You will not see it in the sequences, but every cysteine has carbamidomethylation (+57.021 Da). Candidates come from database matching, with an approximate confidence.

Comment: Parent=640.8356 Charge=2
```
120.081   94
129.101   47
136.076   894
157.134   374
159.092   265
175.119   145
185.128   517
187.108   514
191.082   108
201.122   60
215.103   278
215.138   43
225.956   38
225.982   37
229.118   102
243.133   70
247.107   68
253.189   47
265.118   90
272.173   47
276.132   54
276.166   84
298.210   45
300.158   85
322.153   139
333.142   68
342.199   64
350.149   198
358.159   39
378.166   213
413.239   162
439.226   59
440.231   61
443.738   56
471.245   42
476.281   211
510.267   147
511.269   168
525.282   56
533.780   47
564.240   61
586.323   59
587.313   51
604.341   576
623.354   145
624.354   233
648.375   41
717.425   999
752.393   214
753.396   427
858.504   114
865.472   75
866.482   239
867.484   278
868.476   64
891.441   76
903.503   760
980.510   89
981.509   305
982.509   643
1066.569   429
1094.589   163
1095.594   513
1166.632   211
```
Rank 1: DVYWLQSITR
P(correct): 0.99
Chemical formula: C59H89N15O17 | Precursor mass error: +0.4 ppm | Intensity explained: 48% | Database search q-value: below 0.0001 | Neutral mass: 1279.657 Da | Stretches of unproven order: D1-V2, S7-I8
What each peak is: 136.076 (imm(Y)); 159.092 (imm(W)); 175.119 (y1+); 187.108 (a2+); 201.122 (SI internal); 215.103 (b2+); 215.138 (IT internal); 276.166 (y2+); 322.153 (YW-CO internal); 350.149 (YW internal); 378.166 (b3+); 443.738 (y7-NH3++); 476.281 (y4+); 564.240 (b4+); 586.323 (y5-H2O+); 587.313 (y5-NH3+); 604.341 (y5+); 717.425 (y6+); 903.503 (y7+); 1066.569 (y8+)
Likely co-fragmented peptide: LALDLEIATYR, 2+, precursor 639.36. Ions: 185.128 (b2+); 298.210 (b3+); 413.239 (b4+); 510.267 (y4+); 623.354 (y5+); 752.393 (y6+); 865.472 (y7+); 980.510 (y8+)

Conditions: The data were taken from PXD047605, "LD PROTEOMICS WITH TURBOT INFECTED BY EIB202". Sample organism: Scophthalmus maximus. Digestion protease: trypsin. Note that the data were acquired on Q Exactive HF with HCD fragmentation.